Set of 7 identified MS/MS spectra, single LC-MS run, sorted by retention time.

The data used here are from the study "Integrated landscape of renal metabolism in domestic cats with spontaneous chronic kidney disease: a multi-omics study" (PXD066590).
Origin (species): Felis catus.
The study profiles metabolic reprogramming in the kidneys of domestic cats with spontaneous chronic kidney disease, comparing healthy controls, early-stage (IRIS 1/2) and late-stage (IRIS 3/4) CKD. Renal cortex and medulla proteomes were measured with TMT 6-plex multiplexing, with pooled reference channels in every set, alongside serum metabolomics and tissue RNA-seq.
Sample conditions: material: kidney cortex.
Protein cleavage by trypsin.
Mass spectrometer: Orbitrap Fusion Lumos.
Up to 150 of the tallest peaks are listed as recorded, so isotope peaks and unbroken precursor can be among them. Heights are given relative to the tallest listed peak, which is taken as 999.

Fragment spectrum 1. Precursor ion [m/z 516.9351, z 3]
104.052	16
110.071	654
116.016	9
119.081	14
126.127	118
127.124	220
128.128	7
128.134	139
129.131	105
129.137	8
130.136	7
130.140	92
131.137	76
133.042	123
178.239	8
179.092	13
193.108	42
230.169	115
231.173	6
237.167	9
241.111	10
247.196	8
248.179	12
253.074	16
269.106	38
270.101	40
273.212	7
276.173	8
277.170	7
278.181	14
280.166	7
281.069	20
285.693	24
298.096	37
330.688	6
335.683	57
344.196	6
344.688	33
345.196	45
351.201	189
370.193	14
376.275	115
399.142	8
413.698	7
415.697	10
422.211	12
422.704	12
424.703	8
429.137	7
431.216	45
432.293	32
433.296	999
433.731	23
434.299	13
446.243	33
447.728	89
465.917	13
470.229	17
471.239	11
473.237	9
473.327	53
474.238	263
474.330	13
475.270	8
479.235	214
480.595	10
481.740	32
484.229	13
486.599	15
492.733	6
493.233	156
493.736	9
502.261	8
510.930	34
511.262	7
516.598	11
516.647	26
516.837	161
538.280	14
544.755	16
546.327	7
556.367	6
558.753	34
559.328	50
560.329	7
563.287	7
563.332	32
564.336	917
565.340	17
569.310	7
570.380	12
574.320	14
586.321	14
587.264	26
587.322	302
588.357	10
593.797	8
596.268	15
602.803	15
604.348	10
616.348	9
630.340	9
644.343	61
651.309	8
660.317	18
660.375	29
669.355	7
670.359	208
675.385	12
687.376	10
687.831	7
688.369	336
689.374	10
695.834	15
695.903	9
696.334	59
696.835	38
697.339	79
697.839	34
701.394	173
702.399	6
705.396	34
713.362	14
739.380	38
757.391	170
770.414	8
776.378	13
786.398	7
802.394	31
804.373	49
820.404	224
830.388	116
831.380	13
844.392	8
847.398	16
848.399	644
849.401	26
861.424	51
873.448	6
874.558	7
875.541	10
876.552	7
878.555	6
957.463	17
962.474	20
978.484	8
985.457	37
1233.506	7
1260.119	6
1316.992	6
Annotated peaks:
  376.275 y1
  433.296 y2
  564.336 y3
  701.394 y4
  351.201 y4++
  861.424 y5
  431.216 y5++
  962.474 y6
  481.740 y6++
  538.280 y7++
  602.803 y8++
  345.196 b1
  474.238 b2
  587.322 b3
  688.369 b4
  848.399 b5
  985.457 b6
  493.233 b6++
  558.753 b7++
  587.264 b8++
  546.327 y3-H2O
  844.392 y5-NH3
  422.704 y5-NH3++
  593.797 y8-H2O++
  569.310 b3-H2O
  670.359 b4-H2O
  830.388 b5-H2O
  484.229 b6-H2O++
  446.243 a2
  559.328 a3
  660.375 a4
  820.404 a5
  957.463 a6
  510.930 precursor-H2O+++
  241.111 HM-CO internal
  269.106 HM internal
  270.101 C(cam)H-CO internal
  298.096 C(cam)H internal
  399.142 TC(cam)H internal
  429.137 C(cam)HM internal
  104.052 M immonium
  110.071 H immonium
  133.042 C(cam) immonium
  230.169 cleaved tag
  126.127 reporter
  127.124 reporter
  128.128 reporter
  128.134 reporter
  129.131 reporter
  129.137 reporter
  130.136 reporter
  130.140 reporter
  131.137 reporter
  231.173 cleaved tag isotope
  434.299 y2 isotope
  493.736 b6++ isotope
  511.262 precursor-H2O+++ isotope
  560.329 a3 isotope
  565.340 y3 isotope
  689.374 b4 isotope
  702.399 y4 isotope
  849.401 b5 isotope
Shortlist: {"(tmt)-DEITC(cam)HMGK(tmt)": 0.99}
Modifications: a TMT 6/10/11-plex tag on the N-terminus, carbamidomethylation on C5 and a TMT 6/10/11-plex tag on K9
Elemental formula: C59[13C]8H111N15[15N]2O20S2
Intensity explained: 78%
Bonds covered: 8 of 8
Precursor neutral mass: 1547.783 Da

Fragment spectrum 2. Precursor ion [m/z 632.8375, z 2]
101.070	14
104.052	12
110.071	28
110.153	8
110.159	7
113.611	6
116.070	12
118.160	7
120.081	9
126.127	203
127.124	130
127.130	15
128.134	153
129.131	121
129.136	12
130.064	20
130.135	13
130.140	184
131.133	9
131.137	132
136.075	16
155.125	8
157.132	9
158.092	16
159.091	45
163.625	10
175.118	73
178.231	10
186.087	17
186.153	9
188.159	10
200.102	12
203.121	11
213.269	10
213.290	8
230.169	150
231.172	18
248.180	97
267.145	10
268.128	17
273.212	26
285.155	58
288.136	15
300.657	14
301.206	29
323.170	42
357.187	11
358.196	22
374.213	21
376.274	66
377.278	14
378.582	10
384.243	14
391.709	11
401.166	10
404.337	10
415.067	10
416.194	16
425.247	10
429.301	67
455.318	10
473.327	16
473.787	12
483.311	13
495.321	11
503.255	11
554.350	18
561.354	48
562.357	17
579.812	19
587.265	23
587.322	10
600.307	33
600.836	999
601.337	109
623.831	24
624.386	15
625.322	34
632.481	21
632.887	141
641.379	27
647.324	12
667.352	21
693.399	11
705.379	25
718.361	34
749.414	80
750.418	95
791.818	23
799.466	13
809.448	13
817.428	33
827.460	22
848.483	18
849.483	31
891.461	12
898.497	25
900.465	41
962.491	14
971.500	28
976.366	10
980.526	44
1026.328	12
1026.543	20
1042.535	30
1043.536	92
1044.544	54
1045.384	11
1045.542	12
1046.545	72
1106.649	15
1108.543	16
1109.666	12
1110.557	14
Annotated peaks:
  175.118 y1
  374.213 y3
  647.324 y5
  718.361 y6
  817.428 y7
  301.206 b1
  705.379 b5
  891.461 b6
  962.491 b7
  158.092 y1-NH3
  357.187 y3-NH3
  900.465 y8-CH4SO
  384.243 b2-CH4SO
  483.311 b3-CH4SO
  554.350 b4-CH4SO
  641.379 b5-CH4SO
  827.460 b6-CH4SO
  898.497 b7-CH4SO
  273.212 a1
  600.836 precursor-CH4SO++
  623.831 precursor-H2O++
  101.070 Q immonium
  104.052 M immonium
  159.091 W immonium
  230.169 cleaved tag
  126.127 reporter
  127.124 reporter
  127.130 reporter
  128.134 reporter
  129.131 reporter
  129.136 reporter
  130.135 reporter
  130.140 reporter
  131.133 reporter
  131.137 reporter
  231.172 cleaved tag isotope
  601.337 precursor-CH4SO++ isotope
Shortlist: {"(tmt)-AM(ox)VASWAQR": 0.90}
Modifications: a TMT 6/10/11-plex tag on the N-terminus and oxidation on M2
Elemental formula: C52[13C]4H90N15[15N]O15S
Intensity explained: 60%
Bonds covered: 8 of 8
Precursor neutral mass: 1263.660 Da

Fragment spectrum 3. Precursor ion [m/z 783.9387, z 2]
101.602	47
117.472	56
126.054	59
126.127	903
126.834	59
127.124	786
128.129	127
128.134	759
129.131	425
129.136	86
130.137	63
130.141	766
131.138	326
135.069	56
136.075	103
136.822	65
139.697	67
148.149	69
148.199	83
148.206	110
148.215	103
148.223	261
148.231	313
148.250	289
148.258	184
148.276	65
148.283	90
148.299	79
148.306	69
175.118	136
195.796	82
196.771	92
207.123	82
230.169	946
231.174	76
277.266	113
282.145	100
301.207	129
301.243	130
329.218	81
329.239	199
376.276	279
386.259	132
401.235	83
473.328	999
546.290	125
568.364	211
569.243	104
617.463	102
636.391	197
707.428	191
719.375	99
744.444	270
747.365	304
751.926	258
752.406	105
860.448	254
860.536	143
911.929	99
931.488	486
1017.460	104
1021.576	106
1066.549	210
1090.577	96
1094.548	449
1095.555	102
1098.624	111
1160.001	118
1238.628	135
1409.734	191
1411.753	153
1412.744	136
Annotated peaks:
  376.276 y1
  473.328 y2
  636.391 y3
  707.428 y4
  1238.628 y9
  329.239 b1
  386.259 b2
  546.290 b3
  747.365 b5
  860.448 b6
  931.488 b7
  1094.548 b8
  301.243 a1
  1066.549 a8
  136.075 Y immonium
  230.169 cleaved tag
  126.127 reporter
  127.124 reporter
  128.129 reporter
  128.134 reporter
  129.131 reporter
  129.136 reporter
  130.137 reporter
  130.141 reporter
  131.138 reporter
  231.174 cleaved tag isotope
  1095.555 b8 isotope
Shortlist: {"(tmt)-VGC(cam)SNIAYPK(tmt)": 0.99}
Modifications: a TMT 6/10/11-plex tag on the N-terminus, carbamidomethylation on C3 and a TMT 6/10/11-plex tag on K10
Elemental formula: C64[13C]8H117N15[15N]2O19S
Intensity explained: 64%
Bonds covered: 8 of 9
Precursor neutral mass: 1565.863 Da

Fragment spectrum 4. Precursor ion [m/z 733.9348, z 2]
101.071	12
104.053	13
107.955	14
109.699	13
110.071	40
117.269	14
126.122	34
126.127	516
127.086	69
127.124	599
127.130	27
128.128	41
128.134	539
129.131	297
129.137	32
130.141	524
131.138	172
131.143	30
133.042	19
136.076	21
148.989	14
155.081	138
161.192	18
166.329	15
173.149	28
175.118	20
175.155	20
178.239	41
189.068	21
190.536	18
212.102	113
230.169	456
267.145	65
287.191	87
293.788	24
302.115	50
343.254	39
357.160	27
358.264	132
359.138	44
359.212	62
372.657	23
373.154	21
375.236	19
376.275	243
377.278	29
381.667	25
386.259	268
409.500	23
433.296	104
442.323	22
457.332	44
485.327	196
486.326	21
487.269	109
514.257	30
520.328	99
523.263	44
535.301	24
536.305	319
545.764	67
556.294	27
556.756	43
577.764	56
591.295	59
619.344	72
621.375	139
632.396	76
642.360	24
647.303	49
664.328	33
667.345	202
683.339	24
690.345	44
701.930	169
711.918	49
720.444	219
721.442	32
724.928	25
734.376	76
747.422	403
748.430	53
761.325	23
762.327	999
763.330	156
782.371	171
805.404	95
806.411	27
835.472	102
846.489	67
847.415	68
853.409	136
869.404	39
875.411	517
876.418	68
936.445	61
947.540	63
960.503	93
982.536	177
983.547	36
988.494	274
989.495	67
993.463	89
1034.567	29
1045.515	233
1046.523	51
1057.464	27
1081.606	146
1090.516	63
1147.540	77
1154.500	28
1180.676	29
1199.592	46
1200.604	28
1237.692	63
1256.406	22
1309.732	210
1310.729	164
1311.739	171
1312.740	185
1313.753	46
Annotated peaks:
  376.275 y1
  433.296 y2
  520.328 y3
  621.375 y4
  720.444 y5
  835.472 y6
  982.536 y7
  1081.606 y8
  1180.676 y9
  287.191 b1
  386.259 b2
  485.327 b3
  632.396 b4
  747.422 b5
  846.489 b6
  947.540 b7
  1034.567 b8
  358.264 a2
  457.332 a3
  724.928 precursor-H2O++
  230.169 cleaved tag
  126.122 reporter
  126.127 reporter
  127.124 reporter
  127.130 reporter
  128.128 reporter
  128.134 reporter
  129.131 reporter
  129.137 reporter
  130.141 reporter
  131.138 reporter
  131.143 reporter
  377.278 y1 isotope
  486.326 b3 isotope
  721.442 y5 isotope
  748.430 b5 isotope
  983.547 y7 isotope
Shortlist: {"(tmt)-GVVFDVTSGK(tmt)": 0.99}
Modifications: a TMT 6/10/11-plex tag on the N-terminus and a TMT 6/10/11-plex tag on K10
Elemental formula: C61[13C]8H113N13[15N]2O19
Intensity explained: 47%
Bonds covered: 9 of 9
Precursor neutral mass: 1465.855 Da

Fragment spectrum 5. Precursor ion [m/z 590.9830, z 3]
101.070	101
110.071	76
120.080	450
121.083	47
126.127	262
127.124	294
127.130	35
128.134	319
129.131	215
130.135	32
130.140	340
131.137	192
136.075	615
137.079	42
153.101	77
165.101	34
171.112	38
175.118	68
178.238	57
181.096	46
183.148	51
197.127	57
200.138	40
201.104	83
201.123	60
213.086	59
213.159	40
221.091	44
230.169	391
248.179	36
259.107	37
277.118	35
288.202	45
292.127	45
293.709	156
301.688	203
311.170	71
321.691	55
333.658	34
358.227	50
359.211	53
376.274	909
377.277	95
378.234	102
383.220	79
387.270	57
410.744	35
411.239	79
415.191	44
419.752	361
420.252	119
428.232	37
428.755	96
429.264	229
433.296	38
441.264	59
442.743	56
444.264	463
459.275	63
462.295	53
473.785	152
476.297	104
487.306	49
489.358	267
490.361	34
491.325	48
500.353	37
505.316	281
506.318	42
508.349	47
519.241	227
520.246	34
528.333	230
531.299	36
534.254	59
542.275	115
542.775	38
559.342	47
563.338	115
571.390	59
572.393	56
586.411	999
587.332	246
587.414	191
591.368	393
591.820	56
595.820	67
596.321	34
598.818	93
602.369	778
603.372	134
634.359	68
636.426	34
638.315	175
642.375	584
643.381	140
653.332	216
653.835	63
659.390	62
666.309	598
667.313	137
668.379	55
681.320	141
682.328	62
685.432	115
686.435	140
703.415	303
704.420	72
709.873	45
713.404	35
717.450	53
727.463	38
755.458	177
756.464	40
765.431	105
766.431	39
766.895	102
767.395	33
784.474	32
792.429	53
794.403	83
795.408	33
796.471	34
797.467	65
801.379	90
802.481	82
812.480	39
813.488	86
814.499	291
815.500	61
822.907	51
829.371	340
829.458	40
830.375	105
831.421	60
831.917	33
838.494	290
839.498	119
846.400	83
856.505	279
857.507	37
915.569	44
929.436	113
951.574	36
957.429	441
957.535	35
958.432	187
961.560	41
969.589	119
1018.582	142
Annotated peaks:
  376.274 y1
  489.358 y2
  586.411 y3
  293.709 y3++
  717.450 y4
  814.499 y5
  359.211 b1
  519.241 b2
  666.309 b3
  829.371 b4
  957.429 b5
  638.315 a3
  801.379 a4
  929.436 a5
  101.070 Q immonium
  120.080 F immonium
  136.075 Y immonium
  230.169 cleaved tag
  126.127 reporter
  127.124 reporter
  127.130 reporter
  128.134 reporter
  129.131 reporter
  130.135 reporter
  130.140 reporter
  131.137 reporter
  121.083 F immonium isotope
  137.079 Y immonium isotope
  377.277 y1 isotope
  490.361 y2 isotope
  520.246 b2 isotope
  587.414 y3 isotope
  667.313 b3 isotope
  815.500 y5 isotope
  830.375 b4 isotope
  958.432 b5 isotope
Shortlist: {"(tmt)-EC(cam)FYQPMPLK(tmt)": 0.99}
Modifications: a TMT 6/10/11-plex tag on the N-terminus, carbamidomethylation on C2 and a TMT 6/10/11-plex tag on K10
Elemental formula: C76[13C]8H129N15[15N]2O20S2
Intensity explained: 44%
Bonds covered: 9 of 9
Precursor neutral mass: 1769.927 Da

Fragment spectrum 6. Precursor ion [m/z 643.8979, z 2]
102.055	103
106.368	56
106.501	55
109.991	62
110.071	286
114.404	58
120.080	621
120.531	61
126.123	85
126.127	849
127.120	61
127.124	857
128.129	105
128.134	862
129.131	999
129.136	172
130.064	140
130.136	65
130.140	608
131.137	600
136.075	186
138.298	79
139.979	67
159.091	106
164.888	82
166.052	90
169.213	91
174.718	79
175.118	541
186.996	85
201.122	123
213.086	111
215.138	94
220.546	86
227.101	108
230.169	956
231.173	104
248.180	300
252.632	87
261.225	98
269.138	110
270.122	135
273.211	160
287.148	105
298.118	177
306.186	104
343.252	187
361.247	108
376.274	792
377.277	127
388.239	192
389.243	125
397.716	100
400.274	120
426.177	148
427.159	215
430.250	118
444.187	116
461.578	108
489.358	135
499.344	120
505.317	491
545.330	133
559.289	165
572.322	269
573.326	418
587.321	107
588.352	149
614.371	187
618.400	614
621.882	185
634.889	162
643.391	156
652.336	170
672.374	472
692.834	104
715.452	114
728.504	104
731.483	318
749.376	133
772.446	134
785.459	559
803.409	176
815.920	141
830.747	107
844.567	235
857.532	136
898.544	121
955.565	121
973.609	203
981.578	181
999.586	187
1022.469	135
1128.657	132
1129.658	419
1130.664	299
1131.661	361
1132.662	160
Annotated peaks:
  175.118 y1
  728.504 y6
  857.532 y7
  430.250 b2
  559.289 b3
  672.374 b4
  785.459 b5
  898.544 b6
  999.586 b7
  981.578 b7-H2O
  273.211 a1
  634.889 precursor-H2O++
  102.055 E immonium
  230.169 cleaved tag
  126.123 reporter
  126.127 reporter
  127.120 reporter
  127.124 reporter
  128.129 reporter
  128.134 reporter
  129.131 reporter
  129.136 reporter
  130.136 reporter
  130.140 reporter
  131.137 reporter
  231.173 cleaved tag isotope
Shortlist: {"(tmt)-AEELLLTIR": 0.99}
Modifications: a TMT 6/10/11-plex tag on the N-terminus
Elemental formula: C55[13C]4H104N13[15N]O17
Intensity explained: 43%
Bonds covered: 7 of 8
Precursor neutral mass: 1285.781 Da

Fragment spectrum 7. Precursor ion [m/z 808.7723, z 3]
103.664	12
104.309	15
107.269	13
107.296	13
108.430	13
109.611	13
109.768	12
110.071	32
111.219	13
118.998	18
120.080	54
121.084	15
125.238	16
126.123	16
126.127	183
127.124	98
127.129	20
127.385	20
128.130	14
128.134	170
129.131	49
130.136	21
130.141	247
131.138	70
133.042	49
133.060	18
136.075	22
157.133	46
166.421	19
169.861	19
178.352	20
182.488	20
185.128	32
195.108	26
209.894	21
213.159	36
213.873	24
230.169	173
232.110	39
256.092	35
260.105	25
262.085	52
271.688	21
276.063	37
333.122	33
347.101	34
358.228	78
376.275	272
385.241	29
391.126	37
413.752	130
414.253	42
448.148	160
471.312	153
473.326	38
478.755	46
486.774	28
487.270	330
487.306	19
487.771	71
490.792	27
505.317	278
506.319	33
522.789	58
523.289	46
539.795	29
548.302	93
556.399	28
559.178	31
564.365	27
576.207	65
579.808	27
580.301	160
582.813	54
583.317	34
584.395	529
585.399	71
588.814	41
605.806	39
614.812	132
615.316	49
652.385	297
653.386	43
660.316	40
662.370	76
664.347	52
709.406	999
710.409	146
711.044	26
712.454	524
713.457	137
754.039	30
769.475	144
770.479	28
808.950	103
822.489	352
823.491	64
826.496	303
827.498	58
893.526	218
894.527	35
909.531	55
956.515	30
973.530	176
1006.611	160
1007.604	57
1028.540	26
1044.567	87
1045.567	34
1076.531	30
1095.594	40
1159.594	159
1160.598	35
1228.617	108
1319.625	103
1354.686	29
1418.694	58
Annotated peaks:
  376.275 y1
  505.317 y2
  652.385 y3
  709.406 y4
  822.489 y5
  893.526 y6
  1006.611 y7
  358.228 b1
  471.312 b2
  584.395 b3
  712.454 b4
  769.475 b5
  826.496 b6
  973.530 b7
  1044.567 b8
  1159.594 b9
  1319.625 b10
  1418.694 b11
  487.306 y2-H2O
  909.531 b7-CH4SO
  1095.594 b9-CH4SO
  1354.686 b11-CH4SO
  556.399 a3
  157.133 LA-CO internal
  185.128 LA internal
  213.159 VL internal
  232.110 C(cam)V-CO internal
  260.105 C(cam)V internal
  262.085 GGM(ox) internal
  276.063 DC(cam) internal
  333.122 GGM(ox)A internal
  347.101 ADC(cam) internal
  391.126 GM(ox)AD internal
  120.080 F immonium
  133.042 C(cam) immonium
  230.169 cleaved tag
  126.123 reporter
  126.127 reporter
  127.124 reporter
  127.129 reporter
  128.130 reporter
  128.134 reporter
  129.131 reporter
  130.136 reporter
  130.141 reporter
  131.138 reporter
  121.084 F immonium isotope
  506.319 y2 isotope
  585.399 b3 isotope
  653.386 y3 isotope
  710.409 y4 isotope
  713.457 b4 isotope
  770.479 b5 isotope
  823.491 y5 isotope
  827.498 b6 isotope
  894.527 y6 isotope
  1045.567 b8 isotope
  1160.598 b9 isotope
Shortlist: {"(tmt)-QLIQGGM(ox)ADC(cam)VLALGFEK(tmt)": 0.99}
Modifications: a TMT 6/10/11-plex tag on the N-terminus, oxidation on M7, carbamidomethylation on C10 and a TMT 6/10/11-plex tag on K18
Elemental formula: C101[13C]8H180N24[15N]2O31S2
Intensity explained: 72%
Bonds covered: 17 of 17
Precursor neutral mass: 2423.295 Da